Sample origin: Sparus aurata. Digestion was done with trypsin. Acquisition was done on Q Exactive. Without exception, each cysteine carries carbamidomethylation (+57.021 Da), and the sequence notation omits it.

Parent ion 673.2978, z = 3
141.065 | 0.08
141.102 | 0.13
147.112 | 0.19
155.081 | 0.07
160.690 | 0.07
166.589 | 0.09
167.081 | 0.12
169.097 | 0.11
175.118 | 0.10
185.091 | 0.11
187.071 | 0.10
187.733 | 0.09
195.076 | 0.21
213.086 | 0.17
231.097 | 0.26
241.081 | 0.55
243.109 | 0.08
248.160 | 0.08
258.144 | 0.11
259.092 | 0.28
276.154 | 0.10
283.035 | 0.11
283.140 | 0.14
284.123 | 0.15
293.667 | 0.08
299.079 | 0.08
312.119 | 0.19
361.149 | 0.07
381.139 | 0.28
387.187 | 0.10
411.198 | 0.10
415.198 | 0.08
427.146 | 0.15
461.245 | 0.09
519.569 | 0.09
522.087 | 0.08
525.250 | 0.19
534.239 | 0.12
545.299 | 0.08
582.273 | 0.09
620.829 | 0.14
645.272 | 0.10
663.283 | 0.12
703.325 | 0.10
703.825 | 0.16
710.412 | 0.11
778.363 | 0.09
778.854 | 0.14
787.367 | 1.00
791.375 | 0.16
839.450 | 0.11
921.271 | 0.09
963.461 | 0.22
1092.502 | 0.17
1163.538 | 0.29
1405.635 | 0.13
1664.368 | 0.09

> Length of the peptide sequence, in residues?
18 residues.

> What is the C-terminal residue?
Lysine, symbol K.

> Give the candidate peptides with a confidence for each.
EEADPANQAETAKEEEEK (0.99)

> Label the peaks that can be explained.
| m/z | ion |
|---|---|
| 141.10 | int PA-28 |
| 147.11 | y1 |
| 169.10 | int PA |
| 185.09 | int DP-28 |
| 187.07 | int AD |
| 213.09 | int DP |
| 231.10 | a2 |
| 241.08 | b2-18 |
| 243.11 | int NQ |
| 258.14 | y2-18 |
| 259.09 | b2 |
| 276.15 | y2 |
| 283.14 | int PAN |
| 284.12 | int ADP |
| 312.12 | b3-18 |
| 387.19 | y3-18 |
| 411.20 | int PANQ |
| 427.15 | b4-18 |
| 534.24 | y4 |
| 582.27 | y10(2+) |
| 645.27 | y5-18 |
| 663.28 | y5 |
| 703.33 | y12(2+) |
| 703.83 | y12(2+)+i |
| 778.36 | y14-18(2+) |
| 778.85 | y14-17(2+) |
| 787.37 | y14(2+) |
| 791.38 | y6 |
| 963.46 | y8 |
| 1092.50 | y9 |
| 1163.54 | y10 |
| 1405.64 | y12 |